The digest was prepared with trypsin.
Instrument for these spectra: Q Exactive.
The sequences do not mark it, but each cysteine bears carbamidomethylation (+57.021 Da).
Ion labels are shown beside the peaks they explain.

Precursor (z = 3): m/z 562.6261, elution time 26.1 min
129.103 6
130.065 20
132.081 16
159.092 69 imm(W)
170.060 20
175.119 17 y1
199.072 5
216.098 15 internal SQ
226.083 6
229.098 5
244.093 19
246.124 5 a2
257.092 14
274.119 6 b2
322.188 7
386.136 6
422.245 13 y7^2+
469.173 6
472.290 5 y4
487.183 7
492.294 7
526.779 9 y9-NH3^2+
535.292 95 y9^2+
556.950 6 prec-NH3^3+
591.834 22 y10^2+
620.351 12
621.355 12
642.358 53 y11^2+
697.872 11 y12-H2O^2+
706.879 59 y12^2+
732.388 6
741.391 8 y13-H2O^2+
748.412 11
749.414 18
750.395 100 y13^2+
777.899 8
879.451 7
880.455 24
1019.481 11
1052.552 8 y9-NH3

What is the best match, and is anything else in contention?
1) WSETLPESQRPTVR, confident, 99%
Further peaks fit a co-eluting peptide: NEMQQAVFR/2 at m/z 561.77, with b2 244.093, y2 322.188, y4 492.294, y5 620.351, y6 748.412, y7 879.451